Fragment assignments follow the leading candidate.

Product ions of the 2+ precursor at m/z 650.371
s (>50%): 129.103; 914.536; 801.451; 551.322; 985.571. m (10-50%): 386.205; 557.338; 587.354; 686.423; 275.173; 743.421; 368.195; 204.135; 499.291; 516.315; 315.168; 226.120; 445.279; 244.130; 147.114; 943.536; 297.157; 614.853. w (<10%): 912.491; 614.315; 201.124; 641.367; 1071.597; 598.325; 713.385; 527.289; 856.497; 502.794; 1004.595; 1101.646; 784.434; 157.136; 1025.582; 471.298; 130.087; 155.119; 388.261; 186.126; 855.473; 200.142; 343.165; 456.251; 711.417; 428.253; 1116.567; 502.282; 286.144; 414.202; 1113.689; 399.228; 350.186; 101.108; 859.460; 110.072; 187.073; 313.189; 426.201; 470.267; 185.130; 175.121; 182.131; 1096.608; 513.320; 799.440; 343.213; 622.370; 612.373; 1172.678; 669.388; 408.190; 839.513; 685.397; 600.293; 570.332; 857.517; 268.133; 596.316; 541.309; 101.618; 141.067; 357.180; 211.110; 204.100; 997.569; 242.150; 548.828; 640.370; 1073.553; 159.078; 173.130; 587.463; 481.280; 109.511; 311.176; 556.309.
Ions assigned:
* 147.11 = y1
* 204.14 = y2
* 275.17 = y3
* 388.26 = y4
* 445.28 = y5
* 516.32 = y6
* 587.35 = y7
* 686.42 = y8
* 801.45 = y9
* 914.54 = y10
* 985.57 = y11
* 557.34 = y12²⁺
* 614.85 = y13²⁺
* 187.07 = b2
* 315.17 = b3
* 386.21 = b4
* 499.29 = b5
* 614.32 = b6
* 713.39 = b7
* 912.49 = b10
* 1096.61 = b12
* 129.10 = y1-H2O
* 130.09 = y1-NH3
* 186.13 = y2-H2O
* 428.25 = y5-NH3
* 570.33 = y7-NH3
* 548.83 = y12-NH3²⁺
* 297.16 = b3-H2O
* 368.20 = b4-H2O
* 481.28 = b5-H2O
* 159.08 = a2
* 471.30 = a5
* 641.37 = precursor-H2O²⁺
* 157.14 = int(AL-CO)
* 185.13 = int(AL)
* 200.14 = int(KA)
* 242.15 = int(VAA)
* 244.13 = int(DK)
* 313.19 = int(AAGI)
* 399.23 = int(ALDV)
* 101.11 = K immonium
Possible peptides:
* ADKALDVAAGIAGK [0.99]
PTMs: none
Chemical formula: C56H98N16O19
Explained intensity: 69%
Cleavages seen: 13 of 13
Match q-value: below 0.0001
Protein: Universal stress protein (C3Y92_05335, A0A4P6HIP6)
Residues: 13-26
Observed mass: 1298.727 Da
Residues the ladder does not order: none
Looks chimeric with: EVGASIGAIQAGAR (2+, m/z 650.36): y1 175.12, b3 286.14, b4 357.18, y8 743.42, y10 943.54, y12 1071.60

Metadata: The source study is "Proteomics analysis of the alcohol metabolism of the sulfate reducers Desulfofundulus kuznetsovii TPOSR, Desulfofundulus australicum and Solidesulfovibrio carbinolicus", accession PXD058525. Conditions of this sample: material: cells; genotype: wild type; treatment: electron donor: methanol; dose: 20 mM; medium: sulfate basal medium with cobalt and vitamin B12; time: mid-exponential phase. Enzyme used for proteolysis: trypsin. Instrument used: Orbitrap Exploris 480. Fragmentation used: HCD.